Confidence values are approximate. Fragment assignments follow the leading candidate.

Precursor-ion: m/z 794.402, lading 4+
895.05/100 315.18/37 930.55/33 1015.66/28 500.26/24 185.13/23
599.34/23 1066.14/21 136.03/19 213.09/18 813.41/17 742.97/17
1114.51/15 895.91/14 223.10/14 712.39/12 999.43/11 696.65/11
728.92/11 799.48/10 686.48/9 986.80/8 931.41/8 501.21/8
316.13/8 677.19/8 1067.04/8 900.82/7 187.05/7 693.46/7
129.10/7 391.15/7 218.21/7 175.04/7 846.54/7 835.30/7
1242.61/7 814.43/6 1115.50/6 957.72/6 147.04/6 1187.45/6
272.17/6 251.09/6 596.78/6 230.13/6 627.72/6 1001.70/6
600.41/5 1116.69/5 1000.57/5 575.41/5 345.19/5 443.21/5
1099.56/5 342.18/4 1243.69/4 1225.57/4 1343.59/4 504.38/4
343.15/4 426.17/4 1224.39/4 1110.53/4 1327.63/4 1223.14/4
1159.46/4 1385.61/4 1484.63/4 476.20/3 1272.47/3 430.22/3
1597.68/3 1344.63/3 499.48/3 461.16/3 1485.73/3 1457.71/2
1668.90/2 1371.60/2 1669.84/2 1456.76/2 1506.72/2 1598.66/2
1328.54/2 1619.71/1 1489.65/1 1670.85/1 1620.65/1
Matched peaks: y1 +K (147.04); y2 +A (218.21); y3 +P (315.18); y4 +Q (443.21); y5 +G (500.26); y6 +V (599.34); y7 +L (712.39); y8 +T (813.41); y10 +GE (999.43); y11 +D (1114.51); y12 +Q (1242.61); y13 +T (1343.59); y14 +Y (1506.72); b2 +VL (213.09); b3 +E (342.18); b11 (1187.45); b13 +PS (1371.60); b13++ (686.48); b14 +I (1484.63); b14++ (742.97); b15 +I (1597.68); b15++ (799.48); b16 +A (1668.90); y1-H2O (129.10); y4-NH3 (426.17); y12-NH3 (1225.57); a2 (185.13); a11 (1159.46); immonium Y (136.03); y5 isotope (501.21); y6 isotope (600.41); y8 isotope (814.43); y10 isotope (1000.57); y11 isotope (1115.50); y12 isotope (1243.69); y13 isotope (1344.63); b14 isotope (1485.73); b15 isotope (1598.66); b16 isotope (1669.84)
Peptide: VLEN[Deamidated]AEGDRTTPSIIAYTQDGETLVGQPAK
Reliability: moderate, 80%
Neutral mass: 3173.579 Da

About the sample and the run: Proteins were cut into peptides with trypsin. Which instrument and fragmentation? Orbitrap Fusion and HCD. Fragment tolerance: 0.5 m/z.